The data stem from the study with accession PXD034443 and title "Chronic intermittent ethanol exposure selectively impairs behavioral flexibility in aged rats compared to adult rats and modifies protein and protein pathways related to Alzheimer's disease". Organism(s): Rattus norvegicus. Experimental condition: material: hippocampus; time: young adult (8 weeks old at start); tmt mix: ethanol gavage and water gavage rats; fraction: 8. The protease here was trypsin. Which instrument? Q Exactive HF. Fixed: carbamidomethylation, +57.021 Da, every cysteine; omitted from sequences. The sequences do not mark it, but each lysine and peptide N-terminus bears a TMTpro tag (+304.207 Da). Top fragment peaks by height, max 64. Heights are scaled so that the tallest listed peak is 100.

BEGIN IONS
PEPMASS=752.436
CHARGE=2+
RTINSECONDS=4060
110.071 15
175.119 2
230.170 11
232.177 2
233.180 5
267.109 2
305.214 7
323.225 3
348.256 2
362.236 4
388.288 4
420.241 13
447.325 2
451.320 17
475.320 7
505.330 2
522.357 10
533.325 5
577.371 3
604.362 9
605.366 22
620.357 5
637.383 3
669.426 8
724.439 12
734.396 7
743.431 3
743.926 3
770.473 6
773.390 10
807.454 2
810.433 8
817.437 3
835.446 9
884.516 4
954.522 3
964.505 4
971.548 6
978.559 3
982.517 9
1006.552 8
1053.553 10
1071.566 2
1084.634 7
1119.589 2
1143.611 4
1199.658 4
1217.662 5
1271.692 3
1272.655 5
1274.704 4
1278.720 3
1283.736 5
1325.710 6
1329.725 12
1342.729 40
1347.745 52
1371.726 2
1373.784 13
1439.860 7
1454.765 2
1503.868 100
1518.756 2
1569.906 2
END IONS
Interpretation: DLSNTFAK
Reliability: near certain
Competing matches: none
Chemical formula: C55[13C]14H112N12[15N]4O20
Bond coverage: 7 of 7
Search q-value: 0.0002
Protein match: Syntaxin-5 (Stx5, Q08851)
Position in protein: 104-111
Organism: Rattus norvegicus
Residues whose order the peaks leave open: none
Fragment assignments:
mz,ion
451.32,y1
522.36,y2
669.43,y3
770.47,y4
884.52,y5
971.55,y6
1084.63,y7
420.24,b1
533.33,b2
620.36,b3
734.40,b4
835.45,b5
982.52,b6
1053.55,b7
954.52,y6-NH3
817.44,b5-H2O
964.51,b6-H2O
505.33,a2
807.45,a5
743.43,prec-H2O(2+)
743.93,prec-NH3(2+)
1503.87,prec
305.21,intact tag
Likely co-fragmented peptide: GLYDGPVHEVM(ox)LPAKPGSGTQAR, charge 4, m/z 751.91; its peaks: y1 175.12, b2 475.32, y8 773.39, b5 810.43, b7 1006.55, b8 1143.61, b9 1272.66, b10 1371.73, y11 1373.78, b11 1518.76